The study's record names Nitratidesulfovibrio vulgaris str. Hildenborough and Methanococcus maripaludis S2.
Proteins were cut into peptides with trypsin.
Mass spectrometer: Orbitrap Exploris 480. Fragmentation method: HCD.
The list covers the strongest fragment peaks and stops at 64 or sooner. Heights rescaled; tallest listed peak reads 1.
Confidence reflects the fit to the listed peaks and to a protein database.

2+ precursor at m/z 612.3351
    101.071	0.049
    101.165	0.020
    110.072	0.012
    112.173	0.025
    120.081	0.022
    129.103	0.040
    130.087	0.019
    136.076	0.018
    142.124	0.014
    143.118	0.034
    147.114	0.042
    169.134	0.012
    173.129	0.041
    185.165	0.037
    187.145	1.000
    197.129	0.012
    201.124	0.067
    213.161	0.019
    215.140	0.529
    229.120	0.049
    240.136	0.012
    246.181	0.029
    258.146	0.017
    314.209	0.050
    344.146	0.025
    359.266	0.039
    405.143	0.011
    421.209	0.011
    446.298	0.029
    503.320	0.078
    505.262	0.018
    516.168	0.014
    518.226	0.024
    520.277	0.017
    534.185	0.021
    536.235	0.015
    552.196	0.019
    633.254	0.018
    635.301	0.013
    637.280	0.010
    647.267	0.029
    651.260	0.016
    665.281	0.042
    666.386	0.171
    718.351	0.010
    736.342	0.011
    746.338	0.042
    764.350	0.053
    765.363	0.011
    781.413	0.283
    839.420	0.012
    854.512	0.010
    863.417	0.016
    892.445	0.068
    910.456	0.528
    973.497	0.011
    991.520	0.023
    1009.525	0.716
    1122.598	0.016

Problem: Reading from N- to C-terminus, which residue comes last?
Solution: Lysine, written K.

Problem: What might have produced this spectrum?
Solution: TLVEDYGSLVK
Probability correct: 0.99

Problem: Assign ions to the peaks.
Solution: 147.114 (y1), 246.181 (y2), 359.266 (y3), 446.298 (y4), 503.320 (y5), 666.386 (y6), 781.413 (y7), 910.456 (y8), 1009.525 (y9), 505.262 (y9 2+), 1122.598 (y10), 215.140 (b2), 314.209 (b3), 129.103 (y1-H2O), 130.087 (y1-NH3), 892.445 (y8-H2O), 991.520 (y9-H2O), 197.129 (b2-H2O), 187.145 (a2), 173.129 (internal SL-CO), 185.165 (internal LV-CO), 201.124 (internal SL), 213.161 (internal LV), 229.120 (internal VE), 240.136 (internal GSL-H2O), 258.146 (internal GSL), 344.146 (internal VED), 421.209 (internal YGSL), 136.076 (Imm-Y)

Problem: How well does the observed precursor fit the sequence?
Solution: m/z calculated: 612.3295. Resulting error: +9.1 ppm.

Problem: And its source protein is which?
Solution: Conserved hypothetical archaeal protein (MMP1646, Q6LWR1, Methanococcus maripaludis), residues 69 to 79.

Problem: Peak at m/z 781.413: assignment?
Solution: What appears at m/z 781.413 is y7, namely the last 7 residues (DYGSLVK), charge 1+.